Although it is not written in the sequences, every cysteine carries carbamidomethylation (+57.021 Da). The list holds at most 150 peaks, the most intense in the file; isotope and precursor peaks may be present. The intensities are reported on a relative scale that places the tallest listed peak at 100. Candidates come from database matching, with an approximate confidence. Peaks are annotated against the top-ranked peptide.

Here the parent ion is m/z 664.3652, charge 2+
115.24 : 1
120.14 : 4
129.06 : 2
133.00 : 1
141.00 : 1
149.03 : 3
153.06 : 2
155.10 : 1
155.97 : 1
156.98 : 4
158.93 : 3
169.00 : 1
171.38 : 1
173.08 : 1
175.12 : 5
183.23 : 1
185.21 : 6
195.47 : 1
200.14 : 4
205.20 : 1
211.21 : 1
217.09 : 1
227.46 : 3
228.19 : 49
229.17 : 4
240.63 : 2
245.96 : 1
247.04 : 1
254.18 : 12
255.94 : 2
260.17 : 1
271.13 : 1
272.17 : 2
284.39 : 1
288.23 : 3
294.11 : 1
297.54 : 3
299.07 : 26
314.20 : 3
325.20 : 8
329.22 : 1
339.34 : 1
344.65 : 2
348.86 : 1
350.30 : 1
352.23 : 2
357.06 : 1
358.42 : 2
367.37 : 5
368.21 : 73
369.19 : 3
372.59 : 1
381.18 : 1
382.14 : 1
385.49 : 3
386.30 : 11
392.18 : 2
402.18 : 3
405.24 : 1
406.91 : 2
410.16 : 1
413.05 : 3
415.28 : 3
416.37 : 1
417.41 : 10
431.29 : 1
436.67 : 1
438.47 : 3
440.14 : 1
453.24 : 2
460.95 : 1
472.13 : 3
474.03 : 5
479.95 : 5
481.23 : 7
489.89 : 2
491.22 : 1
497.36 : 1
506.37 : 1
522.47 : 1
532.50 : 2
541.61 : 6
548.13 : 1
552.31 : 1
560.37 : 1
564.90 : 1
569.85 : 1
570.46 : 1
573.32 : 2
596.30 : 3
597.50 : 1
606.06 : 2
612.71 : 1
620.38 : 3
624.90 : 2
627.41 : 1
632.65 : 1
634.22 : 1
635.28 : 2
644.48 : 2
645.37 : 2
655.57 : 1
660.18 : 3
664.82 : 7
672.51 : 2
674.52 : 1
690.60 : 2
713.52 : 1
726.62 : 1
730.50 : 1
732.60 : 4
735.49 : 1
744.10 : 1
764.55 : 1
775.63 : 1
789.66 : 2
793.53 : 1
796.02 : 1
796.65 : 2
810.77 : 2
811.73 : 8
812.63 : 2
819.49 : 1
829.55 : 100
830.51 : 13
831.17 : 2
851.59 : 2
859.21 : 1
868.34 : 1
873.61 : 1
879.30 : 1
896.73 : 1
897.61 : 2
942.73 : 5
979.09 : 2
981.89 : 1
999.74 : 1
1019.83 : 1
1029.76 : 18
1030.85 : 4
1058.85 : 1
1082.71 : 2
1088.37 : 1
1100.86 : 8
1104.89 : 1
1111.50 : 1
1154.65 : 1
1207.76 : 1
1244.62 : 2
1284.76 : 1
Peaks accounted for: 175.12 y1; 288.23 y2; 417.41 y3; 532.50 y4; 645.37 y5; 732.60 y6; 829.55 y7; 942.73 y8; 472.13 y8 2+; 1029.76 y9; 1100.86 y10; 228.19 b2; 299.07 b3; 386.30 b4; 596.30 b6; 796.65 b8; 368.21 b4-H2O; 200.14 a2; 358.42 a4; 369.19 b4-H2O 13C; 597.50 b6 13C; 830.51 y7 13C; 1030.85 y9 13C
ID: [+43.0058]-ALASLPSLDELR (highly likely)
Precursor mass error: +1.1 ppm
Share of listed intensity explained: 60%
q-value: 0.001
Taxon: Methylorubrum extorquens
Measured neutral mass: 1326.716 Da
Stretches of unproven order: A1-L2

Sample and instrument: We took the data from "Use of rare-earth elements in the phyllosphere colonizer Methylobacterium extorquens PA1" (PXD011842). The sample originates from Methylorubrum extorquens PA1. Conditions of this sample: strain: PA1; material: bacterial cells. Protease for the digest: trypsin. Data were collected with HCD fragmentation on Orbitrap Fusion. Fragments were measured at unit resolution, so match them within 0.5 m/z.